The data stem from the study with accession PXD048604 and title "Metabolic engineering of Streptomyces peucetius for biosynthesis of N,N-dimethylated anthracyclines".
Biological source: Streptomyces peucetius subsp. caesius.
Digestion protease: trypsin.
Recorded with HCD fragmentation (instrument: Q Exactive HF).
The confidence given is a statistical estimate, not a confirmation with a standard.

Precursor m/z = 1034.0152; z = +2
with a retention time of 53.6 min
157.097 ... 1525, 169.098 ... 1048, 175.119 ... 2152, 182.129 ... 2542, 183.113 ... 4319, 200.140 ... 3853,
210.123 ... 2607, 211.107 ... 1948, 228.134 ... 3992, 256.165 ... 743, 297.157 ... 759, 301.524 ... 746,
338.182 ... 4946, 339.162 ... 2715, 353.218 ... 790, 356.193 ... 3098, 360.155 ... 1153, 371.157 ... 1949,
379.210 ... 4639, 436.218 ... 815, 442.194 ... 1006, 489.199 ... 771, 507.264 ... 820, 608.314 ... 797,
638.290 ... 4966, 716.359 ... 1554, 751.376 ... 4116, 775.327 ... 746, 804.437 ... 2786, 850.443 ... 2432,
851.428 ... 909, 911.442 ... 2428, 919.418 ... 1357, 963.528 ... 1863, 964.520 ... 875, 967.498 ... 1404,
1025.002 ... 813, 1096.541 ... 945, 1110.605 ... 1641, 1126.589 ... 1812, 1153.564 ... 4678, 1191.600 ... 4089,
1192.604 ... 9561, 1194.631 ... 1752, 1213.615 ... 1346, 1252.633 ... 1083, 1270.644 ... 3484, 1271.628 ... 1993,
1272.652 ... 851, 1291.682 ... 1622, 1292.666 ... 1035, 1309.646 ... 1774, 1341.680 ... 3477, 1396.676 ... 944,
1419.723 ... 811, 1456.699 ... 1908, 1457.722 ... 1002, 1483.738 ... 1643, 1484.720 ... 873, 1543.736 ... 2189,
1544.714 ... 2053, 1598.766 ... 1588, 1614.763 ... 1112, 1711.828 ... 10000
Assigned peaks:
int(PA): 169.098
y1: 175.119
a2: 200.140
b2-H2O: 210.123
b2-NH3: 211.107
b2: 228.134
int(QPA): 297.157
b3-H2O: 338.182
b3-NH3: 339.162
b3: 356.193
int(PASD): 371.157
y3: 379.210
b4-NH3: 436.218
int(PASDA): 442.194
y6: 638.290
y7: 751.376
y8: 850.443
y18-H2O++: 911.442
y9: 963.528
prec-H2O++: 1025.002
y10: 1126.589
y11: 1213.615
y12-H2O: 1252.633
y12: 1270.644
y13: 1341.680
y14: 1456.699
y15: 1543.736
y16: 1614.763
y17: 1711.828
Peptide: QVQPASDAGSYLVIGSDFGR (0.99)
PTMs: none | Molecular formula: C90H139N25O31 | Precursor error: +4.3 ppm | Intensity explained: 56% | Bonds covered: 15 of 19 | From protein: SUKH-4 family immunity protein (OGH68_14425, A0ABY6I9A0) | Residues: 811-830 | Neutral mass: 2066.016 Da | Order not shown by the fragments: Q1-V2, G15-D17, F18-G19